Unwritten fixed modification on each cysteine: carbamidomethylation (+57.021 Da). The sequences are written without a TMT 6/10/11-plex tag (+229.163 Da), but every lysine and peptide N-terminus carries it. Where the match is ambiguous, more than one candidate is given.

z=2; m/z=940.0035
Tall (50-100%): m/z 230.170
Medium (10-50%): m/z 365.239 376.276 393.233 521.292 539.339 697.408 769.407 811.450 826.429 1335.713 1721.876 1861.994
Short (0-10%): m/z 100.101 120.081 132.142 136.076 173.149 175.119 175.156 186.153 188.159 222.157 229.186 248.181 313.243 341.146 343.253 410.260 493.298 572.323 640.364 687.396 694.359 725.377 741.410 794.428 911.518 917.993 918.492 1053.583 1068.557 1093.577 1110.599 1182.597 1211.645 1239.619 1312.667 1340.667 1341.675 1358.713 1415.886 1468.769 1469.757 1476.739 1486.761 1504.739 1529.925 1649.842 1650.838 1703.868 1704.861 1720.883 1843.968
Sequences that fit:
* YQFTGLENGTYK	confident, 99%
Modified residues: only the fixed ones | Molecular formula: C81[13C]8H133N17[15N]2O25 | Theoretical neutral mass: 1877.9929 Da | Precursor mass error: -0.2 ppm | Explained intensity: 71% | Bond coverage: 10 of 11 | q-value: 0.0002 | Protein match: Serine-aspartate repeat-containing protein D (sdrD, Q99W47) | Residues: 842-853 | Protein's organism: Staphylococcus aureus | Observed mass: 1877.992 Da | Residues the ladder does not order: L6-E7
Peaks accounted for:
120.081  immonium F
136.076  immonium Y
230.170  tag ion
365.239  a1
376.276  y1
393.233  b1
493.298  a2
521.292  b2
539.339  y2
640.364  a3
697.408  y4
741.410  a4
769.407  b4
794.428  y5-NH3
811.450  y5
826.429  b5
1053.583  y7
1068.557  b7
1093.577  y8-NH3
1110.599  y8
1182.597  b8
1211.645  y9
1239.619  b9
1312.667  a10
1340.667  b10
1358.713  y10
1468.769  y11-H2O
1469.757  y11-NH3
1486.761  y11

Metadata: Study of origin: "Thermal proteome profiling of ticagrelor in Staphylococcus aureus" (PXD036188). Taxon: Staphylococcus aureus. Sample conditions: tmt mix: ticagrelor doses and temperatures (2D thermal proteome profiling). The proteins underwent trypsin digestion. The instrument used was Q Exactive.